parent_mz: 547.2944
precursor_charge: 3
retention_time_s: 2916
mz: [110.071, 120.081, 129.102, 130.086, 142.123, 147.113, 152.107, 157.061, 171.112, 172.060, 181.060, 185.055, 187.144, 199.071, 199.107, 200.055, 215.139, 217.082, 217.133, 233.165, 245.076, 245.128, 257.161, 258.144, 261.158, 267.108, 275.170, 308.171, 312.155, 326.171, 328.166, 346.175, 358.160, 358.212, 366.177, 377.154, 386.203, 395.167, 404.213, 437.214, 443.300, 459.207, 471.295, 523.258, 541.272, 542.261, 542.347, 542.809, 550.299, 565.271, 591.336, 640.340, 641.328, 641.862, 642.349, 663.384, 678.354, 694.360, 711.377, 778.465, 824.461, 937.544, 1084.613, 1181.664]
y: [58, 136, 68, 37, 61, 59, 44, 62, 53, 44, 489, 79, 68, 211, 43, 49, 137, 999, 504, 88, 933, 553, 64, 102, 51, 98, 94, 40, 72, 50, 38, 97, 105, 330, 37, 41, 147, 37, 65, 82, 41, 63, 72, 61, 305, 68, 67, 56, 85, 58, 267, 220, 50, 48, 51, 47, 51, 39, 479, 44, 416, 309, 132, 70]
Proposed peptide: DELTPFLLAVHEQK
Confidence: 99%
Competing matches: none
Modifications: none; Chemical formula: C75H118N18O23; Precursor error: -0.2 ppm; Cleavages seen: 12 of 13; From protein: Putative ankyrin repeat domain-containing protein 26-like protein (ANKRD26P1, Q6NSI1); Observed mass: 1638.861 Da; Residues the ladder does not order: D1-E2
Marked peaks:
* 110.071 = imm H
* 120.081 = imm F
* 129.102 = y1-H2O
* 130.086 = y1-NH3
* 147.113 = y1
* 171.112 = int AV
* 187.144 = int LT-CO
* 199.107 = int TP
* 215.139 = int LT
* 217.082 = a2
* 217.133 = int PF-CO
* 233.165 = int FL-CO
* 245.076 = b2
* 245.128 = int PF
* 257.161 = y2-H2O
* 258.144 = y2-NH3
* 261.158 = int FL
* 267.108 = int HE
* 275.170 = y2
* 308.171 = int AVH
* 328.166 = int TPF-H2O
* 346.175 = int TPF
* 358.160 = b3
* 358.212 = int PFL
* 366.177 = int VHE
* 377.154 = int HEQ-H2O
* 386.203 = y3-H2O
* 395.167 = int HEQ
* 404.213 = y3
* 437.214 = int AVHE
* 459.207 = b4
* 471.295 = int PFLL
* 523.258 = y4-H2O
* 541.272 = y4
* 542.809 = y9^2
* 591.336 = y10^2
* 640.340 = y5
* 641.862 = y11^2
* 711.377 = y6
* 824.461 = y7
* 937.544 = y8
* 1084.613 = y9
* 1181.664 = y10

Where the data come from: The sample is from Homo sapiens. Proteolysis: trypsin. Ion dissociation was performed by HCD.